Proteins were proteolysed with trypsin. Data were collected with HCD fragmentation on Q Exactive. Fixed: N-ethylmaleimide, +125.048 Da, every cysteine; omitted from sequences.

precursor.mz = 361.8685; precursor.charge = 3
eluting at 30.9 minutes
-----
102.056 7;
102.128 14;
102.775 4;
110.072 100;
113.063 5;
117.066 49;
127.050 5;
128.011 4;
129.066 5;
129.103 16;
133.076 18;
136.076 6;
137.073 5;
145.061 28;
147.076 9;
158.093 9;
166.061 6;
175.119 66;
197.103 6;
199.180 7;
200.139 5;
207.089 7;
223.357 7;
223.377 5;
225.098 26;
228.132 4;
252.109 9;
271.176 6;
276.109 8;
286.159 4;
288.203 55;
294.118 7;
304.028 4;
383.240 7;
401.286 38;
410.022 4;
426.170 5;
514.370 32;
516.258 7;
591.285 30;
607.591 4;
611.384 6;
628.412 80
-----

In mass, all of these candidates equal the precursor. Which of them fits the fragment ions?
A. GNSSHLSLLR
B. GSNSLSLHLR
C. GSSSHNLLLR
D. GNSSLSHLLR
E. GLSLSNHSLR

GSSSHNLLLR (C). Per candidate, the matched b and y ions number 3 for A, 3 for B, 7 for C, 3 for D and 2 for E.

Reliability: 0.99
Explained peaks:
175.119 → y1
288.203 → y2
401.286 → y3
514.370 → y4
628.412 → y5
383.240 → y6++
145.061 → b2
158.093 → y1-NH3
271.176 → y2-NH3
611.384 → y5-NH3
127.050 → b2-H2O
117.066 → a2
197.103 → int. SH-CO
200.139 → int. NL-CO
207.089 → int. SH-H2O
225.098 → int. SH
228.132 → int. NL
252.109 → int. HN
426.170 → int. SSHN
110.072 → immonium H